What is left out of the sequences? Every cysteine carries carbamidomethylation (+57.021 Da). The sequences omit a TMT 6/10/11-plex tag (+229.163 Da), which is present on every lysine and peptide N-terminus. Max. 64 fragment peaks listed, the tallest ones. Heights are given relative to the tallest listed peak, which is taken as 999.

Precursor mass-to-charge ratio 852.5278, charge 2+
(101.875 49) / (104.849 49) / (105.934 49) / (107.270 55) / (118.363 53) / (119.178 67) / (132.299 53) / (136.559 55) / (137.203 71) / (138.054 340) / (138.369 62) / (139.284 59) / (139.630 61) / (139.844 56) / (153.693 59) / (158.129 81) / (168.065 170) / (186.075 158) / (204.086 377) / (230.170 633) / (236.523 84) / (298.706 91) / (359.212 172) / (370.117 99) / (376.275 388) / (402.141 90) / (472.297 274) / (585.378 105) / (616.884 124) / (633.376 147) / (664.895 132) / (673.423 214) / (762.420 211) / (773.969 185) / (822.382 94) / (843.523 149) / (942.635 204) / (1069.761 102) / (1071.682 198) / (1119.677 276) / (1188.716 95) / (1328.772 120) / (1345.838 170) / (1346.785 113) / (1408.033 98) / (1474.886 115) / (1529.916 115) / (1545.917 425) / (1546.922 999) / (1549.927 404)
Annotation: y1 (376.275); y3 (633.376); y4 (762.420); y5 (1119.677); y6^2 (616.884); y7 (1345.838); y7^2 (673.423); b1 (359.212); b2 (472.297); b3 (585.378); b4 (942.635); b5 (1071.682); b7 (1328.772); b7^2 (664.895); parent-H2O^2 (843.523); intact tag (230.170)
Plausible peptides: {"EILKEQEK": "98%"}
Chemical formula: C68[13C]12H137N14[15N]3O22 | Calculated mass: 1703.0438 Da | Error: -1.6 ppm | Explained intensity: 41% | Backbone bonds with an ion: 6 of 7 | Order not shown by the fragments: Q6-E7

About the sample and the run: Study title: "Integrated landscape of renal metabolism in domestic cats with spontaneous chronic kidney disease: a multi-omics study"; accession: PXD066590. The specimen is from Felis catus. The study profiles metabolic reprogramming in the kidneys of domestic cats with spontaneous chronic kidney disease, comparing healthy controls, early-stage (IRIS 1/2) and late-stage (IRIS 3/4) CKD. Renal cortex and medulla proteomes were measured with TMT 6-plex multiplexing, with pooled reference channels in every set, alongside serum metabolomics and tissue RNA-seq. Enzyme: trypsin. MS/MS acquired on Orbitrap Fusion Lumos.